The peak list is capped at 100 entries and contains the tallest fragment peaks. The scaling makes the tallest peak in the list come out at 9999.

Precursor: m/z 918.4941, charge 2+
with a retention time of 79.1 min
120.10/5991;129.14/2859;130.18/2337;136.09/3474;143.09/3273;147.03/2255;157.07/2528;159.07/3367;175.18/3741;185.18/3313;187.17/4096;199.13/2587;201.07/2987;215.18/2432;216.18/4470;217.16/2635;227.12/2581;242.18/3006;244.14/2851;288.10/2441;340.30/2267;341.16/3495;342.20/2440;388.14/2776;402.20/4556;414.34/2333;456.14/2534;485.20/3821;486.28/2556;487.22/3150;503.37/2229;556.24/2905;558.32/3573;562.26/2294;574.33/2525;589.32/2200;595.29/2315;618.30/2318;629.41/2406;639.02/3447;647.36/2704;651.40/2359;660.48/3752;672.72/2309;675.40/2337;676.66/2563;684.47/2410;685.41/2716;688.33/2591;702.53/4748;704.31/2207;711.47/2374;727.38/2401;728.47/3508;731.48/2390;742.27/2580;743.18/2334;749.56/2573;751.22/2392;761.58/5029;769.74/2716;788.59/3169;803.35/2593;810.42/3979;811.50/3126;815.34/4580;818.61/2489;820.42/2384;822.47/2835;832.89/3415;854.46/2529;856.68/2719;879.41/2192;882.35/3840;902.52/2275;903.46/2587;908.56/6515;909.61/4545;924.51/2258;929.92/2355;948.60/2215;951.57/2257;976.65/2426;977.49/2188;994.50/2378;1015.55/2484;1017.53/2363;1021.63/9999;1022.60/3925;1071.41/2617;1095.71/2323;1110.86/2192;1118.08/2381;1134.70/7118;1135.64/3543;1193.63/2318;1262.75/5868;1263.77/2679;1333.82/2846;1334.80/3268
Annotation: 175.18 = y1 +R, 589.32 = y5, 660.48 = y6 +A, 761.58 = y7 +T, 908.56 = y8 +F, 1021.63 = y9 +L, 1134.70 = y10 +L, 1262.75 = y11 +Q, 1333.82 = y12 +A, 159.07 = b1 +[Carbamidomethyl]-T, 216.18 = b2 +G, 402.20 = b4 +AD, 503.37 = b5 +T, 574.33 = b6 +A, 815.34 = b8 +QL, 157.07 = y1-H2O, 485.20 = b5-H2O, 556.24 = b6-H2O, 685.41 = b7-NH3, 120.10 = imm(F), 1022.60 = y9 isotope, 1135.64 = y10 isotope, 1263.77 = y11 isotope
Candidate sequences: {"[Carbamidomethyl]-TGADTAQLLFTALTTVR": "leaning"}
Observed mass: 1834.974 Da

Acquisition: The analysed material came from Exaiptasia diaphana. Experimental condition: material: host tissue fraction (symbionts removed). Peptides were produced with trypsin as the protease. Acquisition: HCD on Orbitrap Fusion Lumos. Fragment m/z values are accurate only to about 0.5.